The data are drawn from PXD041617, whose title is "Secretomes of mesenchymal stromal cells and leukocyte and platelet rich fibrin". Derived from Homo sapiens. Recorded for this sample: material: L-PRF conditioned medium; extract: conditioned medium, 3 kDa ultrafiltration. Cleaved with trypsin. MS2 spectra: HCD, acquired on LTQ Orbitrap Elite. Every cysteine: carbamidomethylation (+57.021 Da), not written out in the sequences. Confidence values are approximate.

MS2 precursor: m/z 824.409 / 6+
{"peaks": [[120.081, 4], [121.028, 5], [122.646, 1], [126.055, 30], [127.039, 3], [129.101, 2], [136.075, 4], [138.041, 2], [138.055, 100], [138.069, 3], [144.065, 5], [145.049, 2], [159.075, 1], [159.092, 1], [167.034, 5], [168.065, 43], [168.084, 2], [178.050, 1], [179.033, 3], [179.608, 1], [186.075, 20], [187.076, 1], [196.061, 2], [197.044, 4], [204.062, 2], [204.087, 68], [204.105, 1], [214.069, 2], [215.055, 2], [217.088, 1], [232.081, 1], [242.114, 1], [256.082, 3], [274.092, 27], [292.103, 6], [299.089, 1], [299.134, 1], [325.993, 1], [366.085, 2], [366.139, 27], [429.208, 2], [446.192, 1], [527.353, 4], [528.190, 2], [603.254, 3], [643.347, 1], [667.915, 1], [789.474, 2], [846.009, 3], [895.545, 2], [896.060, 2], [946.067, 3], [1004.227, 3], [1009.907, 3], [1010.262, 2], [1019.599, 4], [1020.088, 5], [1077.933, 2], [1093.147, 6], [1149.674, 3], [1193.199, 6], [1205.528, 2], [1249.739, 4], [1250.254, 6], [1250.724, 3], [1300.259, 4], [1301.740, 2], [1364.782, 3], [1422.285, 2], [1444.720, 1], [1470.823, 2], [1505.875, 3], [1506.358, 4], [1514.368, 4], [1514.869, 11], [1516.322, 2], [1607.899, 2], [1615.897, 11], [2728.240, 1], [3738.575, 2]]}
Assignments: 527.353 [y(5)], 789.474 [y(14) 2+], 846.009 [y(15) 2+], 895.545 [y(16) 2+], 946.067 [y(17) 2+], 1019.599 [y(18) 2+], 1093.147 [y(19) 2+], 1149.674 [y(20) 2+], 1193.199 [y(21) 2+], 1249.739 [y(22) 2+], 1300.259 [y(23) 2+], 429.208 [b(4)], 643.347 [b(6)], 129.101 [y(1)-H2O], 138.055 [HexNAc fragment oxonium], 144.065 [HexNAc fragment oxonium], 168.065 [HexNAc-2H2O oxonium], 186.075 [HexNAc-H2O oxonium], 204.087 [HexNAc oxonium], 274.092 [NeuAc-H2O oxonium], 292.103 [NeuAc oxonium], 366.139 [HexHexNAc oxonium], 528.190 [Hex2HexNAc oxonium], 1009.907 [Y0 3+], 1514.368 [Y0 2+], 1615.897 [Y1 2+], 120.081 [Imm-F], 1514.869 [Y0 2+ isotope]
Peptide matches:
1. VSN(+1913.68)QTLSLFFTVLQDVPVRDLKPAIVK 0.90
Modifications: an N-glycan of composition HexNAc4Hex5NeuAc1 on N3; Share of listed intensity explained: 72%; Bond coverage: 11 of 26; Source protein: Alpha-2-macroglobulin (A2M, P01023); Taxon: Homo sapiens; Precursor neutral mass: 4940.410 Da; Order taken from the database: V1-Q4, Q14-K22, P23-K27